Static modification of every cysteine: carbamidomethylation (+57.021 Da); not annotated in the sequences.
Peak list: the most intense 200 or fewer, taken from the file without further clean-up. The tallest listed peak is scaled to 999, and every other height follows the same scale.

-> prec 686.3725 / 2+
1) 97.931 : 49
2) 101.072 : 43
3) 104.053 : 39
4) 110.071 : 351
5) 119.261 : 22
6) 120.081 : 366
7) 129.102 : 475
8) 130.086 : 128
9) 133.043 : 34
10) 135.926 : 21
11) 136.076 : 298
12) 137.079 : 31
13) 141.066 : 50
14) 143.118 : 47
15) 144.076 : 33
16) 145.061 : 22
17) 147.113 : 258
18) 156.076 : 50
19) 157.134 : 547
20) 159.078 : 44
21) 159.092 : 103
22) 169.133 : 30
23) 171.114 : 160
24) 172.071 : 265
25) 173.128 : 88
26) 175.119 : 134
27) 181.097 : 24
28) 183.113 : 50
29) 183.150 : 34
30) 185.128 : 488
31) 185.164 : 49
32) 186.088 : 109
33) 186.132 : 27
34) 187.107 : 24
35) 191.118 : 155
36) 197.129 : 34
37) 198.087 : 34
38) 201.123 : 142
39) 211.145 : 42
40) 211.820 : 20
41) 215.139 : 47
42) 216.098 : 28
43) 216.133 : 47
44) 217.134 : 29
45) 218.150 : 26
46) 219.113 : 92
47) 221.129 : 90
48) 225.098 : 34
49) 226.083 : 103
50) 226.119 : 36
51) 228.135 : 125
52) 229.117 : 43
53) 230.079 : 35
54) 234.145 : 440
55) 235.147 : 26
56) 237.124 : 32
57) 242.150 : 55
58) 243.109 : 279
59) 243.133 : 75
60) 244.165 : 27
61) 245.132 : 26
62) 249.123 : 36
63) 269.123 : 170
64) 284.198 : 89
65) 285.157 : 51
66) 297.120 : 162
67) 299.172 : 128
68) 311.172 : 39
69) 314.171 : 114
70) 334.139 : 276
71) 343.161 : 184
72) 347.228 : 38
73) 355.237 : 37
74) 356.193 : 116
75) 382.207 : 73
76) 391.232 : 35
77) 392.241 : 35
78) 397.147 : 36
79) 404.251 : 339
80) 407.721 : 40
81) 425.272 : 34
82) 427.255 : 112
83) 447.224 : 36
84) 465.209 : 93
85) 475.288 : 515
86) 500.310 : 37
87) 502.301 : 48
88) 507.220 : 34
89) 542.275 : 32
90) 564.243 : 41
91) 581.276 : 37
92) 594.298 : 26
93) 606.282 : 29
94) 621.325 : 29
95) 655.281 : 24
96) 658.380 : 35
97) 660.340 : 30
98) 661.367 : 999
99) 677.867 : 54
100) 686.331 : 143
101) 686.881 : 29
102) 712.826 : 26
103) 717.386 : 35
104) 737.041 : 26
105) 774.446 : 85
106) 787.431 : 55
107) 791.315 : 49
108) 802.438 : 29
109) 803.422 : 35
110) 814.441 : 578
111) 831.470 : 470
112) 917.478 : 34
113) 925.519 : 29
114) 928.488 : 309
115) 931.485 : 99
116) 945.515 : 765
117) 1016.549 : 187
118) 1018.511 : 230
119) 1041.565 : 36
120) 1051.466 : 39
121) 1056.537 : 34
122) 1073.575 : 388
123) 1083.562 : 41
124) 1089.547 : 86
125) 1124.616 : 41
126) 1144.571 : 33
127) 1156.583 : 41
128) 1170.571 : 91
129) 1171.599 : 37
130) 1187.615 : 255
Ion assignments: 661.367 = y6, 945.515 = y9, 814.441 = y8-NH3, 157.134 = a2, 475.288 = y5, 185.128 = b2, 129.102 = y1-H2O, 831.470 = y8, 234.145 = y2, 1073.575 = y11, 404.251 = y4, 928.488 = y9-NH3, 243.109 = int(ANG), 172.071 = int(NG), 147.113 = y1, 1187.615 = y12, 1016.549 = y10, 171.114 = int(GI), 201.123 = int(LS), 130.086 = y1-NH3, 299.172 = b3, 356.193 = b4, 186.088 = int(AN), 159.092 = immonium W, 173.128 = int(LS-CO), 774.446 = y7, 242.150 = int(AGL), 285.157 = int(NGI), 183.113 = int(LS-H2O), 216.133 = y2-H2O, 143.118 = int(GI-CO), 347.228 = y3, 1056.537 = y11-NH3, 144.076 = int(NG-CO), 186.132 = b2 isotope, 235.147 = y2 isotope
Candidate sequences:
1) LANGANGIWAGLSK	very high, 99%
PTMs: none; Elemental formula: C61H98N18O18; Precursor error: -0.1 ppm; Explained intensity: 59%; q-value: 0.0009; Taxon: Nematostella vectensis; Observed mass: 1370.730 Da

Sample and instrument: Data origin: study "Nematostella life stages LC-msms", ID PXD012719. Biological source: Nematostella vectensis. Protease: trypsin. Analysis was carried out on Q Exactive. Fragments with a clear isotope pattern were recalculated as singly charged ions.